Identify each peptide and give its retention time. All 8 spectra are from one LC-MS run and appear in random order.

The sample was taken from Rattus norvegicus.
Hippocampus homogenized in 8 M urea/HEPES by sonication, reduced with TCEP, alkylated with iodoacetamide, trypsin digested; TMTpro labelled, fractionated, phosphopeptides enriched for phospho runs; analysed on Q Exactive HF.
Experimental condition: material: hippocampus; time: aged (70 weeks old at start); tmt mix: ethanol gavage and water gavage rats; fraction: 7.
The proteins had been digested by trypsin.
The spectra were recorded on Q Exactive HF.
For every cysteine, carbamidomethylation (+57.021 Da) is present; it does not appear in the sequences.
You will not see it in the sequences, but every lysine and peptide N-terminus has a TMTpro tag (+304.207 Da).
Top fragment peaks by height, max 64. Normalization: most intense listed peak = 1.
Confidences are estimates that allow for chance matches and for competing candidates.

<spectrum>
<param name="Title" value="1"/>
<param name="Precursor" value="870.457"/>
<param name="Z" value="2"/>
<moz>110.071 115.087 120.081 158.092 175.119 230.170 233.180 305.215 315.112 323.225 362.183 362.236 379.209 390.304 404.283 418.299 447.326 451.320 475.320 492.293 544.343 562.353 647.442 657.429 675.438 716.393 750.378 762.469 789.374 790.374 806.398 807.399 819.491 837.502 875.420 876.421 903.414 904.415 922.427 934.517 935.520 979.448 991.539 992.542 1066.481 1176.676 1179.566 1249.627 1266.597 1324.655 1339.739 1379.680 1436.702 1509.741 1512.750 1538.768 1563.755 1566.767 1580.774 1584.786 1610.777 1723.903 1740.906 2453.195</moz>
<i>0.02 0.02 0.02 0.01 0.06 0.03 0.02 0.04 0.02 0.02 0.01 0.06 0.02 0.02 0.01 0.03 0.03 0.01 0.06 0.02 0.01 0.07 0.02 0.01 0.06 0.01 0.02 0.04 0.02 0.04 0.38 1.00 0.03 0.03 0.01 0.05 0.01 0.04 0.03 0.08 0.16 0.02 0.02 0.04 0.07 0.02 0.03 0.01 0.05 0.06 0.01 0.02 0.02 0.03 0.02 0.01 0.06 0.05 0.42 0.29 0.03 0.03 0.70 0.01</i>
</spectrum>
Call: GLSISGN[Deamidated]GPCLGFR
Conf.: confident, 99%
Close rivals: none found
Ion assignments: imm. F 120.081; y1-NH3 158.092; y1 175.119; tag ion 305.215; internal GPC 315.112; y3-NH3 362.183; b1 362.236; y3 379.209; a2 447.326; b2 475.320; y4 492.293; b3-H2O 544.343; b3 562.353; a4 647.442; b4-H2O 657.429; b4 675.438; b5 762.469; y7-NH3 789.374; y7 806.398; b6 819.491; b7 934.517; b8 991.539
RT (min): 77.1

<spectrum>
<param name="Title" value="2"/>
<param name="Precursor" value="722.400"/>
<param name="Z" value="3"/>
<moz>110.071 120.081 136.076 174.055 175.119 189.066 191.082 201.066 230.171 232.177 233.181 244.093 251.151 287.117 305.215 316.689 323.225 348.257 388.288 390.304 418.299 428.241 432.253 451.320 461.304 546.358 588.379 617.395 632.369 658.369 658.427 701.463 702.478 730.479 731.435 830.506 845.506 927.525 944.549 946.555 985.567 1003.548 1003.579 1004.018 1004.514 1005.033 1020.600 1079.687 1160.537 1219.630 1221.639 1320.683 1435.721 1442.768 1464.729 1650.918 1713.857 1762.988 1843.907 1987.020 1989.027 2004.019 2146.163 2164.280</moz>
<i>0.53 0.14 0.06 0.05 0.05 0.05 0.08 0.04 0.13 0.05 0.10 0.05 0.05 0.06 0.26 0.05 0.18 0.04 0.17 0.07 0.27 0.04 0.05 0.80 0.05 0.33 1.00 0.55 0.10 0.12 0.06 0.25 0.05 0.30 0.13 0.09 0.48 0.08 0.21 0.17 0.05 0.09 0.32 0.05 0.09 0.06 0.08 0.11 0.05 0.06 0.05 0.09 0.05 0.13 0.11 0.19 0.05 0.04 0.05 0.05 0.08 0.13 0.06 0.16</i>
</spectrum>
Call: LQALDTGW[Dioxidation]NELHK
Conf.: probable, 90%
Close rivals: none found
Ion assignments: imm. H 110.071; internal NE 244.093; internal LH 251.151; tag ion 305.215; a1 390.304; b1 418.299; y1 451.320; b2 546.358; y2 588.379; b3 617.395; y3 701.463; b4 730.479; y4 830.506; b5 845.506; y5-NH3 927.525; y5 944.549; b6 946.555; b7-H2O 985.567; b7 1003.579; y7 1219.630; b8 1221.639; y8 1320.683; y9 1435.721; b10 1464.729
RT (min): 73.5

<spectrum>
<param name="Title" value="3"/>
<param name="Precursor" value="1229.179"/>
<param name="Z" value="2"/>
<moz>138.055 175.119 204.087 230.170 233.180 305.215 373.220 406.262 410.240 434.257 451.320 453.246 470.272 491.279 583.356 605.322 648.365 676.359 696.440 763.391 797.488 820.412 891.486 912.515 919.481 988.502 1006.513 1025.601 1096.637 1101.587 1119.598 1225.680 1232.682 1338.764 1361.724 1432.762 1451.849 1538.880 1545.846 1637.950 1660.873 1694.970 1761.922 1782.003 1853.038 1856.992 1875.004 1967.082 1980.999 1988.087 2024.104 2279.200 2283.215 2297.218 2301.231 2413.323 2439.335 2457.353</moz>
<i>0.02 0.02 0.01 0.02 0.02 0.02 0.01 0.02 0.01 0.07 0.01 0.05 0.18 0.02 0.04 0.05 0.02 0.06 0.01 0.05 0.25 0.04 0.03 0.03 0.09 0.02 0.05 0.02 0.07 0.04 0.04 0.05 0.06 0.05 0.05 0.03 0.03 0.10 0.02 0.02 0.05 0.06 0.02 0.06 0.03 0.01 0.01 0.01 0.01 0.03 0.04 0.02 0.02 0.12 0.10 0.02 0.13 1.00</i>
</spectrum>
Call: EGNASGVSLLEALDTILPPTR
Conf.: confident, 99%
Close rivals: none found
Ion assignments: y1 175.119; tag ion 305.215; y3 373.220; a1 406.262; b1 434.257; y4-NH3 453.246; y4 470.272; b2 491.279; y5 583.356; b3 605.322; a4 648.365; b4 676.359; y6 696.440; b5 763.391; y7 797.488; b6 820.412; a7 891.486; y8 912.515; b7 919.481; b8-H2O 988.502; b8 1006.513; y9 1025.601; y10 1096.637; b9-H2O 1101.587; b9 1119.598; y11 1225.680; b10 1232.682; y12 1338.764; b11 1361.724; b12 1432.762; y13 1451.849; y14 1538.880; b13 1545.846; y15 1637.950; b14 1660.873; y16 1694.970; b15 1761.922; y17 1782.003; y18 1853.038; b16-H2O 1856.992; b16 1875.004; y19 1967.082; b17 1988.087; y20 2024.104; precursor 2457.353
RT (min): 104.9

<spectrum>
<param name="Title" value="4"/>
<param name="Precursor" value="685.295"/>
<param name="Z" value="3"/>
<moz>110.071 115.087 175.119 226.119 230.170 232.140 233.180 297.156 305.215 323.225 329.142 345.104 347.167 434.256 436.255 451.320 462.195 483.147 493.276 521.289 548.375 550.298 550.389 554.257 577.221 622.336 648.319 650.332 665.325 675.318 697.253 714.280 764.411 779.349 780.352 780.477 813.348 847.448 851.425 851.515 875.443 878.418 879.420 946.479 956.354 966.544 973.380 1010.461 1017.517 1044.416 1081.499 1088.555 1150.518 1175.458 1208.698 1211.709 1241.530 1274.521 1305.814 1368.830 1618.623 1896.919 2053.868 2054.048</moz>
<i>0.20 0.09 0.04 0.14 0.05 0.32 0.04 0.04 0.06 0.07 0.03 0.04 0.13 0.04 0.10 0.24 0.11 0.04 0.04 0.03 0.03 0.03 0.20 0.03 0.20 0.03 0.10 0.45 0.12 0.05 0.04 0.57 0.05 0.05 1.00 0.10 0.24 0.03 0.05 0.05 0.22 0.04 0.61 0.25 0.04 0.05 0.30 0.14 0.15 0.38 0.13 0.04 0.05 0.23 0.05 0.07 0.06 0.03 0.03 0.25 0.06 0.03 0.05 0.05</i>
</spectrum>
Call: MGGDDVMACVHDDN[Deamidated]GR
Conf.: confident, 99%
Close rivals: none found
Ion assignments: imm. H 110.071; y1 175.119; y2 232.140; tag ion 305.215; internal GGDD 345.104; y3 347.167; b1 436.255; y4 462.195; internal HDDN[Deamidated] 483.147; b2 493.276; b3 550.298; y5 577.221; b4 665.325; y6-NH3 697.253; y6 714.280; b5 780.352; y7 813.348; a6 851.425; b6 879.420; y8-NH3 956.354; y8 973.380; b7 1010.461; y9 1044.416; b8 1081.499; y10 1175.458; b9 1241.530; y11 1274.521; y15 1618.623; precursor 2053.868
RT (min): 44.2

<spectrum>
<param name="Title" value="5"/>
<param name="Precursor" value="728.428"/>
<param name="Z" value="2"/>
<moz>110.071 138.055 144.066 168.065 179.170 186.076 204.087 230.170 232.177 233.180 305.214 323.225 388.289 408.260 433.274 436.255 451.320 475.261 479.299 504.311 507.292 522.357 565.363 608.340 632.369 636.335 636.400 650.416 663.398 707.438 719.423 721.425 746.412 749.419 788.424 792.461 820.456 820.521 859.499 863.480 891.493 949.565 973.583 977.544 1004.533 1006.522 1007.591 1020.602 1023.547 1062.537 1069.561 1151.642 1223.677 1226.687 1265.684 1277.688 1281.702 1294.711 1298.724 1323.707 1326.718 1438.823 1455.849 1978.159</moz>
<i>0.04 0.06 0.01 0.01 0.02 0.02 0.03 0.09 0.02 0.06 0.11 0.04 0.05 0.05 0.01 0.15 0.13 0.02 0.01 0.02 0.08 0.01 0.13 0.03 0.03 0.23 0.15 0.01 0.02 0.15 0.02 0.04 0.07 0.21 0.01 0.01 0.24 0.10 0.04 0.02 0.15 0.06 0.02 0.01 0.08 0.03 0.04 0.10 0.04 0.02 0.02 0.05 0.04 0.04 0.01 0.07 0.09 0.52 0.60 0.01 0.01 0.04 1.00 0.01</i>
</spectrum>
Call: MAELAANK
Conf.: confident, 99%
Close rivals: none found
Ion assignments: tag ion 305.214; a1 408.260; b1 436.255; y1 451.320; a2 479.299; b2 507.292; y2 565.363; a3 608.340; b3 636.335; y3 636.400; y4 707.438; precursor-H2O^2 719.423; a4 721.425; b4 749.419; a5 792.461; b5 820.456; y5 820.521; b6 891.493; y6 949.565; y7 1020.602; precursor 1455.849
RT (min): 53.2

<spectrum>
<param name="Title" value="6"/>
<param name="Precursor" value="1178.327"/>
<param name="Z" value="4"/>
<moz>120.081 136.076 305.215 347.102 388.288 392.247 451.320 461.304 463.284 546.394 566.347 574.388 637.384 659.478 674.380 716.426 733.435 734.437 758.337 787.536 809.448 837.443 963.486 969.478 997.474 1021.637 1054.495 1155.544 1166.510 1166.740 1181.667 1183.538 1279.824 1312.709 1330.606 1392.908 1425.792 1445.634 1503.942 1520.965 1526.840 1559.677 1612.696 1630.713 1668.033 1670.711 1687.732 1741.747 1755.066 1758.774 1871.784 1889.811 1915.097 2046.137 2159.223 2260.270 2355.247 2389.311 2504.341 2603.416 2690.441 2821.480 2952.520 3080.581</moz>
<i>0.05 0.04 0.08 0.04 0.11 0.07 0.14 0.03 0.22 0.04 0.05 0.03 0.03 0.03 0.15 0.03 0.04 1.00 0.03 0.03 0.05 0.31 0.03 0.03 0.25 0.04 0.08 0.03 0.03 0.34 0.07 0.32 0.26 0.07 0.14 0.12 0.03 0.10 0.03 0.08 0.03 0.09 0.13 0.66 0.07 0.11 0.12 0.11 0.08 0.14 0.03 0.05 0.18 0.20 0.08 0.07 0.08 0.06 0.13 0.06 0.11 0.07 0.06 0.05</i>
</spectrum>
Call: SAPNYCGEFDNAGAMMSVDETLMCSFQILKPADK
Conf.: confident, 99%
Close rivals: none found
Ion assignments: imm. F 120.081; imm. Y 136.076; tag ion 305.215; internal CGE 347.102; b1 392.247; y1 451.320; b2 463.284; internal LK 546.394; y2 566.347; y3 637.384; internal ILK 659.478; b4 674.380; y4-H2O 716.426; y4 734.437; internal QILK 787.536; a5 809.448; b5 837.443; a6 969.478; b6 997.474; b7 1054.495; a8 1155.544; b8-NH3 1166.510; y5 1166.740; b8 1183.538; y6 1279.824; b9 1330.606; y7 1392.908; b10 1445.634; y8-NH3 1503.942; y8 1520.965; b11 1559.677; b12-H2O 1612.696; b12 1630.713; y9 1668.033; b13-NH3 1670.711; b13 1687.732; b14-NH3 1741.747; y10 1755.066; b14 1758.774; b15 1889.811; y11 1915.097; y12 2046.137; y13 2159.223; y14 2260.270; y15 2389.311; y16 2504.341; y17 2603.416; y18 2690.441; y19 2821.480; y20 2952.520; y22 3080.581
RT (min): 101.4

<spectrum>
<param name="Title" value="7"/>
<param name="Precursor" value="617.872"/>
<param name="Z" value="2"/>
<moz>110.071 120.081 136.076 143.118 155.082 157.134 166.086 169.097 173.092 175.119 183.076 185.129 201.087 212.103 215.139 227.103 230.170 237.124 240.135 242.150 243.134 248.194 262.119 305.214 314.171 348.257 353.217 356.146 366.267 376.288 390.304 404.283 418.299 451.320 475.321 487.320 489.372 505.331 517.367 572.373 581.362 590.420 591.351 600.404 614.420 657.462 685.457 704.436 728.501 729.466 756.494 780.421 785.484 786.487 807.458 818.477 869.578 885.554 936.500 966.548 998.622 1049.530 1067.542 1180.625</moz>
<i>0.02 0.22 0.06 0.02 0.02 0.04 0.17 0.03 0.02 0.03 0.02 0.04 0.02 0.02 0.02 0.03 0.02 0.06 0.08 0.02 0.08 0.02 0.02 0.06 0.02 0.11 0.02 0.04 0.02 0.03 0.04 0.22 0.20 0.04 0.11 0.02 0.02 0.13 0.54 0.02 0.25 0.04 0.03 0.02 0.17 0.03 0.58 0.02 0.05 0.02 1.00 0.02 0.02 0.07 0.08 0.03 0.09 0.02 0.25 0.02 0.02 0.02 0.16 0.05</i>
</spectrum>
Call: VIPAALEAF
Conf.: confident, 99%
Close rivals: none found
Ion assignments: imm. F 120.081; internal AL-CO 157.134; y1 166.086; internal PA 169.097; internal EA-CO 173.092; internal EA-H2O 183.076; internal AL 185.129; internal EA 201.087; internal LE-CO 215.139; y2 237.124; internal PAA 240.135; internal LE 243.134; tag ion 305.214; internal ALE 314.171; internal IPAA 353.217; a1 376.288; b1 404.283; a2 489.372; b2 517.367; b3 614.420; a4 657.462; b4 685.457; a5 728.501; b5 756.494; b6 869.578; b7 998.622
RT (min): 102.8

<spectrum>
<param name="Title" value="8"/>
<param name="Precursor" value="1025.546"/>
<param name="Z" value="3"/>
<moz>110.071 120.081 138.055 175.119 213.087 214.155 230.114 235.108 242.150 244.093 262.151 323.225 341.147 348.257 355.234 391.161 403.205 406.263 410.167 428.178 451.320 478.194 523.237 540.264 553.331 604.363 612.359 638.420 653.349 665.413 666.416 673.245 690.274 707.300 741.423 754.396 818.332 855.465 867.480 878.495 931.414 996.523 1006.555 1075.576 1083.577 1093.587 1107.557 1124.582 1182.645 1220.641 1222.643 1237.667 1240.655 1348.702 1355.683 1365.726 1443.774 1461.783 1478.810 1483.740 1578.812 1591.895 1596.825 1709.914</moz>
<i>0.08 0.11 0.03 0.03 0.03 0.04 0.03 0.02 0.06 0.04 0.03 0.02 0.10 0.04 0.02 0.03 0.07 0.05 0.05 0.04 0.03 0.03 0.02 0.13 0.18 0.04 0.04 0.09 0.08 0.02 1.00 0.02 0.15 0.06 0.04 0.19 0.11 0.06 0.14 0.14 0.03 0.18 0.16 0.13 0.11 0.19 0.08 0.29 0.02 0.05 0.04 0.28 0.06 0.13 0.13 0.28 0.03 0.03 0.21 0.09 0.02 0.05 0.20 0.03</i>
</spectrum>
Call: TFIPDQSFDQLLQLQEITLHNNR
Conf.: confident, 99%
Close rivals: none found
Ion assignments: imm. H 110.071; imm. F 120.081; y1 175.119; internal PD 213.087; internal QL-CO 214.155; internal SF 235.108; internal QL 242.150; internal DQ 244.093; internal PDQ 341.147; internal QLL 355.234; internal FDQ 391.161; y3 403.205; b1 406.263; internal PDQS 428.178; internal DQSF 478.194; y4-NH3 523.237; y4 540.264; b2 553.331; a3 638.420; y5 653.349; b3 666.416; internal PDQSFD 690.274; y6 754.396; y7 867.480; b5 878.495; y8 996.523; b6 1006.555; b7-H2O 1075.576; b7 1093.587; y9-NH3 1107.557; y9 1124.582; y10-NH3 1220.641; b8-H2O 1222.643; y10 1237.667; b8 1240.655; y11-NH3 1348.702; b9 1355.683; y11 1365.726; y12-NH3 1461.783; y12 1478.810; b10 1483.740; b11-H2O 1578.812; y13 1591.895; b11 1596.825; b12 1709.914
RT (min): 96.0